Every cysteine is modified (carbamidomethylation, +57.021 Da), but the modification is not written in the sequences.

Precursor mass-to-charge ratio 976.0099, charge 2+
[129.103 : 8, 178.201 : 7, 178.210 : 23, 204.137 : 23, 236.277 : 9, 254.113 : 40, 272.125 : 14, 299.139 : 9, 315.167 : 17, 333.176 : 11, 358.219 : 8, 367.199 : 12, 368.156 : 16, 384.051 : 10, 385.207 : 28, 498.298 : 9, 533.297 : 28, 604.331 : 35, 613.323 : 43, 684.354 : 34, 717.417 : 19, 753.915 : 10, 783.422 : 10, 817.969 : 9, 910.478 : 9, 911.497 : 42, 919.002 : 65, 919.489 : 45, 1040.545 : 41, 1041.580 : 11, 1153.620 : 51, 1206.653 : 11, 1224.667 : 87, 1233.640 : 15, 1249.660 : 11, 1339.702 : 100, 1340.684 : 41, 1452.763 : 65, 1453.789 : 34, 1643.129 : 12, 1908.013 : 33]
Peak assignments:
ion	m/z
y2	204.137
y3	333.176
y5	533.297
y6	604.331
y7	717.417
y11	1153.620
y12	1224.667
y13	1339.702
y14	1452.763
y15^2	783.422
y18^2	919.002
b3	299.139
b9	911.497
b10	1040.545
y1-18	129.103
y3-18	315.167
y12-18	1206.653
y18-17^2	910.478
b4-18	368.156
internal PSS-18	254.113
internal PSS	272.125
internal PSSLL	498.298
internal PSSLLD	613.323
Peptide candidates:
- (carb)-APSSLLDALEGHLASLEGK (80%)
Neutral mass: 1950.005 Da

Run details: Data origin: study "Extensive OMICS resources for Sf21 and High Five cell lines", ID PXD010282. Organisms in this study: Spodoptera frugiperda and Trichoplusia ni. Experimental condition: strain: High Five; material: cells; extract: tryptic peptides, high pH reversed-phase prefractionated; method: MaxQuant Andromeda peak list, HCD FTMS. The peptides come from proteins digested with trypsin. Fragment m/z values are singly charged equivalents where a charge could be assigned, and as recorded otherwise.